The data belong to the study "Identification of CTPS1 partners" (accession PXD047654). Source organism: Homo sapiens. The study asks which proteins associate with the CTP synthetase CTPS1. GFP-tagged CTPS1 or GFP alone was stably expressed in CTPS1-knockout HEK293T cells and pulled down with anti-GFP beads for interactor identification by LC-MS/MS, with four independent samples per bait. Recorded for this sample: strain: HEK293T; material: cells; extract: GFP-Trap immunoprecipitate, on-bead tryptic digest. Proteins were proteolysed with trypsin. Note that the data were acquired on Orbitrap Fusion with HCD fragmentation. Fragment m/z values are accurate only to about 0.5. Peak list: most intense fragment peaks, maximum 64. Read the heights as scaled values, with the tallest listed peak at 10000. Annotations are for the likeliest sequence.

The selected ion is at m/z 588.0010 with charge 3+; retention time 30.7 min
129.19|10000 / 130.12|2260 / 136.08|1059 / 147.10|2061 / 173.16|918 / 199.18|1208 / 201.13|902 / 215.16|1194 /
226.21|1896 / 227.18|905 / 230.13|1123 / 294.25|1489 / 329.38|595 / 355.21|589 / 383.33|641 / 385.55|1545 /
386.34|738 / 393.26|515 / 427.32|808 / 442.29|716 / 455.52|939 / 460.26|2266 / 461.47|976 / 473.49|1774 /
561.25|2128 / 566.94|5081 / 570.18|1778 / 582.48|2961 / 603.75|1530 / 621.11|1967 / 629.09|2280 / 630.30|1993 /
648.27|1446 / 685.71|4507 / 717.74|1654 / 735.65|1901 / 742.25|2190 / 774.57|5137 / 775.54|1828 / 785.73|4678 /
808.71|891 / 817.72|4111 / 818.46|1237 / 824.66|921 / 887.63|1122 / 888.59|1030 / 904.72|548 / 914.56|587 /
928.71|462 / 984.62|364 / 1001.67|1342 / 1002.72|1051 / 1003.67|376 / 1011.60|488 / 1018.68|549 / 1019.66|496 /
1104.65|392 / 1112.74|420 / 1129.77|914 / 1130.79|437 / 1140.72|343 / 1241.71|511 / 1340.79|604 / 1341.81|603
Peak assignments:
m/z 147.10: y1
m/z 294.25: y2
m/z 393.26: y3
m/z 1104.65: y9
m/z 717.74: y12²⁺
m/z 817.72: y14²⁺
m/z 329.38: b3
m/z 230.13: b4²⁺
m/z 629.09: b11²⁺
m/z 685.71: b12²⁺
m/z 129.19: y1-H2O
m/z 199.18: b2-NH3
m/z 808.71: b14²⁺ or y14-H2O²⁺
Sequence: KSLESINSRLQLVM[Oxidation]K
ID confidence: very high
Formula: C75H136N22O24S | Theoretical neutral mass: 1760.9819 Da | Mass error: -0.4 ppm | Share of listed intensity explained: 31% | Bonds covered: 8 of 14 | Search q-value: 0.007 | Protein match: Large ribosomal subunit protein eL30 (RPL30, P62888) | Location: 9-23 | Residues the ladder does not order: S2-L3, S5-I6, N7-Q11